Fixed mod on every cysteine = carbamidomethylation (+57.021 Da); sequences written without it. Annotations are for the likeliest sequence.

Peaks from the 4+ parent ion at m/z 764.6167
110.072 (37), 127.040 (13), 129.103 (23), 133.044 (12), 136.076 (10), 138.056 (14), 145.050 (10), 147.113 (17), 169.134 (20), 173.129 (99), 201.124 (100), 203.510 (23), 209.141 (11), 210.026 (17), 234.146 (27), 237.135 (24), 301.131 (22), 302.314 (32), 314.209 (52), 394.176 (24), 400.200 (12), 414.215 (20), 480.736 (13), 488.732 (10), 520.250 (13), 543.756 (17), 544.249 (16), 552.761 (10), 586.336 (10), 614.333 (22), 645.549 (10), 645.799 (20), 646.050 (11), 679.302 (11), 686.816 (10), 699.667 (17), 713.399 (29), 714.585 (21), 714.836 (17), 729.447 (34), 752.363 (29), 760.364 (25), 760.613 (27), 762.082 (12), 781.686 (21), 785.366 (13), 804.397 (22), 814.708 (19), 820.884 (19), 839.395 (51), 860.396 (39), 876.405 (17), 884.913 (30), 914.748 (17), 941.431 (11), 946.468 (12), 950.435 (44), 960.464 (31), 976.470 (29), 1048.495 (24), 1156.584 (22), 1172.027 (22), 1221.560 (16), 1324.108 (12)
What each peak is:
110.072	immonium H
129.103	y1-H2O
133.044	immonium C(cam)
136.076	immonium Y
147.113	y1
173.129	a2
201.124	b2
209.141	internal HV-CO
234.146	y2
237.135	internal HV
301.131	internal YH
314.209	b3
394.176	y3
400.200	internal YHV
414.215	internal LYH
480.736	b8 2+
488.732	y9 2+
543.756	y10-H2O 2+
544.249	y10-NH3 2+
552.761	y10 2+
586.336	a5
614.333	b5
713.399	b6
714.585	y25 4+
714.836	y25 4+ isotope
752.363	y7
760.364	parent-NH3 4+
760.613	parent-NH3 4+ isotope
781.686	y21 3+
785.366	y14 2+
814.708	y22 3+
820.884	y15 2+
839.395	y8
860.396	y23 3+
876.405	y16-NH3 2+
884.913	y16 2+
914.748	y24 3+
941.431	b25 3+
950.435	y17 2+
960.464	b8
1048.495	y19 2+
1156.584	b10
1172.027	y21 2+
1221.560	y22 2+
Candidates: {"TVLYHVSCPVMQAGRHDQHSGSTICSK": "99%"}
PTMs: only the fixed ones
Monoisotopic mass: 3054.4222 Da
Cleavages seen: 17 of 26
Protein: Zona pellucida sperm-binding protein 2 (ZP2, Q9BH10)
Location: 127-153
Protein's organism: Bos taurus
Residues the ladder does not order: T1-V2, S7-C8, P9-V10, G14-D17, G21-I24

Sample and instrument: The sample was prepared from Bos taurus. Pooled oocytes lysed in 8 M urea, reduced, alkylated, trypsin digested, desalted on Oasis HLB; nanoAcquity UPLC with a T3 HSS C18 column and a 155 min gradient; Q Exactive HF, DDA Top20. The sample: material: in vitro matured oocytes (pool of 200). For digestion, trypsin was used.